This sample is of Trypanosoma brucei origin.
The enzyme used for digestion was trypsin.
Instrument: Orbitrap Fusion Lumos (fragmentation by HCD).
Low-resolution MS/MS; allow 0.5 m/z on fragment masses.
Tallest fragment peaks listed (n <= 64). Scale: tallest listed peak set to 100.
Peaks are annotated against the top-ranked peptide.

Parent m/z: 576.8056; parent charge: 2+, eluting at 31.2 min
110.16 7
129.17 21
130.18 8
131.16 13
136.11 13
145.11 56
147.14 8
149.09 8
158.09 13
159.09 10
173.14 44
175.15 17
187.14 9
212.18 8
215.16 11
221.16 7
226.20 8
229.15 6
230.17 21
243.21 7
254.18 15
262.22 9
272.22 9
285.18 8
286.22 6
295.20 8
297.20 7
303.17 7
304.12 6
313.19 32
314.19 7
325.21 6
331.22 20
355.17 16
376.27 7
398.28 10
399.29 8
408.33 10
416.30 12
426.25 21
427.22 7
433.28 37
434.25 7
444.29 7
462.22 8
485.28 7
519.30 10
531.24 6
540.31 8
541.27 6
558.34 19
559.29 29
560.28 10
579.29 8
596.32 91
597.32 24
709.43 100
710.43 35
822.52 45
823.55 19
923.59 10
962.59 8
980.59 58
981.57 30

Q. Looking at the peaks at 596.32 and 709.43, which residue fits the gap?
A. Between the peaks lies a gap of 113.11, matching leucine or isoleucine (L/I), for which the residue mass is 113.08.

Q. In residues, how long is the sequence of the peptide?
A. Its length is 11 residues.

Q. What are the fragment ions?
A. 136.11 [immonium Y] | 145.11 [a2] | 158.09 [y1-NH3] | 173.14 [b2] | 175.15 [y1] | 212.18 [b3-H2O] | 230.17 [b3] | 272.22 [y2-NH3] | 303.17 [a4] | 313.19 [b4-H2O] | 331.22 [b4] | 355.17 [y6^2] | 376.27 [y3] | 416.30 [a5 or y4-NH3] | 426.25 [b5-H2O] | 427.22 [b5-H2O M+1] | 433.28 [y4] | 434.25 [y4 M+1] | 444.29 [b5] | 462.22 [y8^2] | 540.31 [b6-NH3] | 579.29 [y5-NH3] | 596.32 [y5] | 597.32 [y5 M+1] | 709.43 [y6] | 710.43 [y6 M+1] | 822.52 [y7] | 823.55 [y7 M+1] | 923.59 [y8] | 962.59 [y9-H2O] | 980.59 [y9] | 981.57 [y9 M+1]

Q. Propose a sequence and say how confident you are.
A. TAGTIIYGSNR (99%)

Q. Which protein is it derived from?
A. Uncharacterized protein (Tb07.5F10.840, Q57UM3), residues 1096 to 1106.